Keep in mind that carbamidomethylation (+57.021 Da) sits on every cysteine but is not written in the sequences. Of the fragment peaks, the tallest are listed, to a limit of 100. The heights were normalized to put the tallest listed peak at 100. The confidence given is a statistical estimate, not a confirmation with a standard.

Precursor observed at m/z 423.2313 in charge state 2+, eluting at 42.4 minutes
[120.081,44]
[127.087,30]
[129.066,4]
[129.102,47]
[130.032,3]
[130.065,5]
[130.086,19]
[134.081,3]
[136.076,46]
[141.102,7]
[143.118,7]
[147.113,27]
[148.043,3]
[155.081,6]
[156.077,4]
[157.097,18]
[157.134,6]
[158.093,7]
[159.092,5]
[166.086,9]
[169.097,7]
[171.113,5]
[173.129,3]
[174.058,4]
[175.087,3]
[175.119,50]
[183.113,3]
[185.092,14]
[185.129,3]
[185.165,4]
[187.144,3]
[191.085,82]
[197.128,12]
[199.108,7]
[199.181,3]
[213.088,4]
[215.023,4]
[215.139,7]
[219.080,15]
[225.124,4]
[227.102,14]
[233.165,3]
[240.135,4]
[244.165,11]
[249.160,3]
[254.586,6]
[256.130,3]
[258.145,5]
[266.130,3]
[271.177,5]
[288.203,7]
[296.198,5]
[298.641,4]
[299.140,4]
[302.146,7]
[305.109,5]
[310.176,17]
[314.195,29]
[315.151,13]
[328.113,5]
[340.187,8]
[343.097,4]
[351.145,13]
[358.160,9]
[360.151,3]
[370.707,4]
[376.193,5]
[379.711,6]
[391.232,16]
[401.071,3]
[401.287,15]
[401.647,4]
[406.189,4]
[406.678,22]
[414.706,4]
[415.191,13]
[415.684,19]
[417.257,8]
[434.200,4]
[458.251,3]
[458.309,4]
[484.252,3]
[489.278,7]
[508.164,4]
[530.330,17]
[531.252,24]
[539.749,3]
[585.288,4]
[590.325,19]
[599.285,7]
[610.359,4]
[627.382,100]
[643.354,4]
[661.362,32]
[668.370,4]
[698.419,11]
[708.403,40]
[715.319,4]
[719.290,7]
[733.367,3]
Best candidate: M[Oxidation]AEPLLR, probability 65%; or M[Oxidation]APELLR, probability 25%
The order of two neighbouring residues is in doubt.
Fragment ions (first sequence):
627.382: y5
191.085: a2
175.119: y1
314.195: y5++
391.232: precursor-CH4SO++
401.287: y3
219.080: b2
698.419: y6
340.187: int EPL
288.203: y2
158.093: y1-NH3
155.081: b2-CH4SO
271.177: y2-NH3
610.359: y5-NH3

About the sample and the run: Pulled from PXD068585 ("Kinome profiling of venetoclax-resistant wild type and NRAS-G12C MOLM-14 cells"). Sample organism: Homo sapiens. Experimental condition: strain: MOLM-14; material: cells; genotype: NRAS G12C; extract: multiplexed kinase inhibitor bead enrichment. The proteins underwent trypsin digestion. The mass spectrometer used was Q Exactive HF, with HCD as the fragmentation method.